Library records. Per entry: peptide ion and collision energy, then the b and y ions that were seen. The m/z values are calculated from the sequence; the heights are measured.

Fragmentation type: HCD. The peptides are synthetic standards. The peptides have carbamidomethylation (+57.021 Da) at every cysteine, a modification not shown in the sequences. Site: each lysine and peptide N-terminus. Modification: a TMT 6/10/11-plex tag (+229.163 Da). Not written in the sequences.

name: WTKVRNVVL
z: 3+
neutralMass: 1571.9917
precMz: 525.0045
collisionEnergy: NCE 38
msms:
  487.32: 100.0  # b4²⁺
  437.78: 14.0  # b3²⁺
  579.38: 8.0  # y8²⁺
  671.92: 7.0  # b7²⁺
  132.10: 6.0  # y1
  231.17: 6.0  # y2
  600.38: 4.0  # y5
  416.25: 3.0  # b1
  565.37: 2.0  # b5²⁺
  622.39: 2.0  # b6²⁺
  721.46: 2.0  # b8²⁺
  517.30: 1.0  # b2
  528.86: 1.0  # y7²⁺

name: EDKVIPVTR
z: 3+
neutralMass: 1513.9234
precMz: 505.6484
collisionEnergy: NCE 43
msms:
  465.79: 100.0  # b4²⁺
  522.33: 79.0  # b5²⁺
  175.12: 75.0  # y1
  416.25: 50.0  # b3²⁺
  472.29: 40.0  # y4
  474.24: 36.0  # b2
  521.35: 23.0  # y7²⁺
  359.21: 13.0  # b1
  585.37: 10.0  # y5
  570.86: 9.0  # b6²⁺
  276.17: 8.0  # y2
  620.39: 8.0  # b7²⁺
  578.87: 7.0  # y8²⁺
  684.44: 6.0  # y6
  375.24: 3.0  # y3
  930.57: 3.0  # b4
  831.50: 2.0  # b3
  1043.65: 2.0  # b5

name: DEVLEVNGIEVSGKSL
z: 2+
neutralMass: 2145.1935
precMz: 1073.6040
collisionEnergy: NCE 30
msms:
  815.43: 100.0  # b5
  914.50: 73.0  # b6
  1232.70: 71.0  # y10
  573.31: 67.0  # b3
  686.39: 56.0  # b4
  964.54: 53.0  # b14²⁺
  720.45: 51.0  # y5
  1008.06: 49.0  # b15²⁺
  474.24: 48.0  # b2
  1331.77: 45.0  # y11
  948.56: 44.0  # y7
  1028.55: 42.0  # b7
  345.20: 37.0  # b1
  633.41: 36.0  # y4
  1460.82: 33.0  # y12
  1573.90: 30.0  # y13
  819.51: 28.0  # y6
  1198.65: 28.0  # b9
  1118.66: 25.0  # y9
  1085.57: 23.0  # b8
  1327.69: 21.0  # b10

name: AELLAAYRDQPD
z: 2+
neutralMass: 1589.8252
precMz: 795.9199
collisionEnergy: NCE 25
msms:
  616.85: 100.0  # b9²⁺
  680.87: 82.0  # b10²⁺
  231.10: 48.0  # y2
  656.42: 47.0  # b4
  430.25: 45.0  # b2
  301.21: 40.0  # b1
  543.33: 37.0  # b3
  798.49: 37.0  # b6
  727.46: 36.0  # b5
  935.42: 31.0  # y8
  729.40: 26.0  # b11²⁺
  864.38: 26.0  # y7
  559.33: 24.0  # b8²⁺
  1161.59: 19.0  # y10
  1048.51: 16.0  # y9
  1290.63: 16.0  # y11
  630.28: 12.0  # y5
  1232.68: 11.0  # b9
  793.35: 10.0  # y6
  359.16: 9.0  # y3
  961.56: 9.0  # b7

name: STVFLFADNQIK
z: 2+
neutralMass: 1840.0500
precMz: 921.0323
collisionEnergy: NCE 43
msms:
  418.25: 100.0  # b2
  517.32: 88.0  # b3
  664.39: 85.0  # b4
  376.28: 82.0  # y1
  317.20: 51.0  # b1
  777.47: 43.0  # b5
  731.46: 22.0  # y4
  924.54: 15.0  # b6
  1110.60: 9.0  # b8
  617.42: 8.0  # y3
  917.53: 8.0  # y6
  1064.59: 7.0  # y7
  846.49: 6.0  # y5
  995.58: 5.0  # b7
  1177.68: 3.0  # y8
  1224.65: 3.0  # b9
  1324.75: 3.0  # y9
  1352.70: 2.0  # b10

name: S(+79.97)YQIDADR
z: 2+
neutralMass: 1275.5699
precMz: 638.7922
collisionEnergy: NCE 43
msms:
  175.12: 100.0  # y1
  361.18: 62.0  # y3
  476.21: 7.0  # y4
  397.17: 6.0  # b1
  589.29: 6.0  # y5
  688.29: 6.0  # b3
  290.15: 5.0  # y2
  717.35: 4.0  # y6
  880.42: 4.0  # y7
  916.40: 1.0  # b5

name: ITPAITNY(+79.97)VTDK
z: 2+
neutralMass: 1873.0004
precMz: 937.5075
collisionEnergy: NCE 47
msms:
  343.25: 100.0  # b1
  376.28: 84.0  # y1
  444.30: 56.0  # b2
  612.39: 30.0  # b4
  592.35: 20.0  # y3
  491.30: 16.0  # y2
  691.42: 9.0  # y4
  725.48: 9.0  # b5
  541.35: 3.0  # b3
  940.57: 3.0  # b7
  826.52: 2.0  # b6
  1048.49: 2.0  # y6
  1149.54: 2.0  # y7
  934.45: 1.0  # y5